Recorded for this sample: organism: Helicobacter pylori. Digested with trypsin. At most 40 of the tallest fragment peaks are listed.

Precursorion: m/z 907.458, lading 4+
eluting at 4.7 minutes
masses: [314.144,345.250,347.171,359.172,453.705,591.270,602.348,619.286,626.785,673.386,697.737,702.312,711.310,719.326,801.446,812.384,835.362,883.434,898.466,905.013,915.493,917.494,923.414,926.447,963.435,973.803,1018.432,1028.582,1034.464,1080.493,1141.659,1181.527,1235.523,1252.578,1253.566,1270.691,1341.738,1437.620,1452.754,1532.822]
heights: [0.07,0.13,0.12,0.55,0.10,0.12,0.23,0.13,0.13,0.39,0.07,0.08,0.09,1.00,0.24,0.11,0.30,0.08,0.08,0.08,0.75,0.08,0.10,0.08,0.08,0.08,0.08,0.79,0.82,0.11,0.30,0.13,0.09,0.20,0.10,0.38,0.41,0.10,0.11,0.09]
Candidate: LFNPYTDASFAQSM[Oxidation]LANAQAQAEILNQAEQVVK
Confidence in the match: 0.90
Molecular formula: C159H248N42O53S; Bond coverage: 9 of 32; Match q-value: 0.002; Species: Helicobacter pylori; Measured neutral mass: 3625.803 Da; Order taken from the database: L1-Q21, E29-Q30, V31-K33
Fragment matches: y3 = 345.250, y5 = 602.348, y6 = 673.386, y7 = 801.446, y8 = 915.493, y9 = 1028.582, y10 = 1141.659, y11 = 1270.691, y12 = 1341.738, y8-17 = 898.466, y13-17 = 1452.754, NAQ internal = 314.144, FAQ internal = 347.171, FNP internal = 359.172